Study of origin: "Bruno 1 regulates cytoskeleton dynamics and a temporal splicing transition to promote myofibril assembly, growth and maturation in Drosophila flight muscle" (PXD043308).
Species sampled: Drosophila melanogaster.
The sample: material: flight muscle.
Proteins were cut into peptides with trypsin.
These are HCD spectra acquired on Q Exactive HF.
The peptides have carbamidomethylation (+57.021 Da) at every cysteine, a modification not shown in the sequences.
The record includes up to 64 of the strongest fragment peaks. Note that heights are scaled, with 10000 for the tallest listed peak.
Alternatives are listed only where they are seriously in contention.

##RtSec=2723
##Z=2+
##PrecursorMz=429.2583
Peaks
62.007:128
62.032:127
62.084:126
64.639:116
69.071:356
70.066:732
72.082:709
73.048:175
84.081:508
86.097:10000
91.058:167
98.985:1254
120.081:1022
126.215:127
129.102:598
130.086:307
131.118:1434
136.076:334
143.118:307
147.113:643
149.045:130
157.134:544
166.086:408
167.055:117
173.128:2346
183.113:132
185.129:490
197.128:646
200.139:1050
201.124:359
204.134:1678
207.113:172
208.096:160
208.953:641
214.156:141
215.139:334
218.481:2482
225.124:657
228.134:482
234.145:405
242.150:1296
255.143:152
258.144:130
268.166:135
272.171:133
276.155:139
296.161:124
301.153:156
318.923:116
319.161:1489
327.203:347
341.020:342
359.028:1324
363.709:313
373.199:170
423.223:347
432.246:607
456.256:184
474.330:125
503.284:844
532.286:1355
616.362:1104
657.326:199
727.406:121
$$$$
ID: IQLAIDGK
Confidence in the match: almost certain
Modified residues: none | Formula: C38H68N10O12 | Monoisotopic mass: 856.5018 Da | Explained intensity: 49% | Source protein: Titin (sls, Q9I7U4) | Location: 17142-17149 | Species: Drosophila melanogaster | Measured neutral mass: 856.502 Da | Residues whose order the peaks leave open: I1-Q2
Fragment matches:
147.113 y1
204.134 y2
319.161 y3
432.246 y4
503.284 y5
616.362 y6
242.150 b2
129.102 y1-H2O
130.086 y1-NH3
301.153 y3-H2O
727.406 y7-NH3
363.709 y7-H2O²⁺
225.124 b2-NH3
214.156 a2
157.134 internal-LA-CO
185.129 internal-LA
84.081 imm K-NH3
86.097 imm L/I